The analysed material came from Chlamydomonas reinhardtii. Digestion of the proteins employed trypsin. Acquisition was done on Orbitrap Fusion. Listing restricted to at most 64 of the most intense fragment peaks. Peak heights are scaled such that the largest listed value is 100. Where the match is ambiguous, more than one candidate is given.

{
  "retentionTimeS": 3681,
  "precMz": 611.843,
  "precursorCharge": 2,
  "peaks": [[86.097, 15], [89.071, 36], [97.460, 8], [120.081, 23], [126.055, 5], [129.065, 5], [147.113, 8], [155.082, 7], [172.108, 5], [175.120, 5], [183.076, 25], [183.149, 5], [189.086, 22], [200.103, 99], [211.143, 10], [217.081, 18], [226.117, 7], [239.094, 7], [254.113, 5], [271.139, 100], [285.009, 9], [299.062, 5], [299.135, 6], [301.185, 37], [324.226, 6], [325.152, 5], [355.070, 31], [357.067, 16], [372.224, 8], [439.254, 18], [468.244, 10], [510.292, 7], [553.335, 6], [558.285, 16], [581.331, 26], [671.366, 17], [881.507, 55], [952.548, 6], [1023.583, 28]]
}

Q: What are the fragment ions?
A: 147.113 -> y1; 301.185 -> y3; 372.224 -> y4; 558.285 -> y6; 671.366 -> y7; 881.507 -> y9; 952.548 -> y10; 1023.583 -> y11; 200.103 -> b2; 271.139 -> b3; 183.076 -> b2-NH3; 254.113 -> b3-NH3; 325.152 -> b4-NH3; 172.108 -> a2; 155.082 -> int(PG); 183.149 -> int(PL-CO); 211.143 -> int(PL); 226.117 -> int(APG); 324.226 -> int(PLI); 439.254 -> int(PLID); 510.292 -> int(PLIDA); 581.331 -> int(PLIDAA); 86.097 -> Imm-L/I

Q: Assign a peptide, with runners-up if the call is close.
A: AQAAPLIDAAPGK
How sure: 99%

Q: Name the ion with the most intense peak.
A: m/z 271.139 represents b3, namely the first 3 residues (AQA), charge 1+.

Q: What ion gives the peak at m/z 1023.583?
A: m/z 1023.583 is labelled y11, which refers to the last 11 residues (AAPLIDAAPGK), charge 1+.